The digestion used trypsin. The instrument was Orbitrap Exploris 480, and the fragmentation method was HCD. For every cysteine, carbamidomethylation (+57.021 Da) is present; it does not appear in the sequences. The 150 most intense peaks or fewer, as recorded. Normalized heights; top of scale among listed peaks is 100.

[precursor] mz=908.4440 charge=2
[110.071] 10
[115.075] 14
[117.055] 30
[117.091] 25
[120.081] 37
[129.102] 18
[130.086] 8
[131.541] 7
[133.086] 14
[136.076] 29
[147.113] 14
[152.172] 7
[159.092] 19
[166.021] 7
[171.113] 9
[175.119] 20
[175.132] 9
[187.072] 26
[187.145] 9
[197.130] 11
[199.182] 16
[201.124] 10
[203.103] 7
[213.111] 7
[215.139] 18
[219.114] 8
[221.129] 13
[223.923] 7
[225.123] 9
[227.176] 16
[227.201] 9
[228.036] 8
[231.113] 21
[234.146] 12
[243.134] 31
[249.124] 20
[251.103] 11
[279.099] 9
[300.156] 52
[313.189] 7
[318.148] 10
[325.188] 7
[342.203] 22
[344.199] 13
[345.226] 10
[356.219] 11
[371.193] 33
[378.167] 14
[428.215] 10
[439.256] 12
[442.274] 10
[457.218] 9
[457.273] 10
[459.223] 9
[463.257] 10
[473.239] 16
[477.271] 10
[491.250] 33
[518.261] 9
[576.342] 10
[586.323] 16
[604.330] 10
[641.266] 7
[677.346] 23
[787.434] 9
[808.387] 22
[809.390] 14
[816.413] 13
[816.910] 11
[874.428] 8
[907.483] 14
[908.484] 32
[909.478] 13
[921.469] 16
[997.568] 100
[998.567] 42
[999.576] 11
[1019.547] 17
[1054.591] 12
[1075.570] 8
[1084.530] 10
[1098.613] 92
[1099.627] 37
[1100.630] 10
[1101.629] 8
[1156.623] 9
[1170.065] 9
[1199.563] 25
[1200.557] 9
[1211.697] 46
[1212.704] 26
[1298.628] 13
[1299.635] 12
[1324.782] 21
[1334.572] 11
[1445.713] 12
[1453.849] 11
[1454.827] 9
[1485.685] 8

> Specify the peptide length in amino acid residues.
Length: 16 residues.

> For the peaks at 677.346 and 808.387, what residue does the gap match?
The spacing of 131.041 matches methionine (M), whose residue mass is 131.040.

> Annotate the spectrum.
147.113 → y1
234.146 → y2
677.346 → y6
808.387 → y7
921.469 → y8
1084.530 → y9
1199.563 → y10
1298.628 → y11
187.072 → b2
300.156 → b3
371.193 → b4
518.261 → b5
129.102 → y1-H2O
130.086 → y1-NH3
378.167 → internal-VDY
491.250 → internal-VDYL
120.081 → immonium F
136.076 → immonium Y
809.390 → y7 isotope
1200.557 → y10 isotope
1299.635 → y11 isotope

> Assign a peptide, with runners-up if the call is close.
DALAFVDYLMTNDISK 99%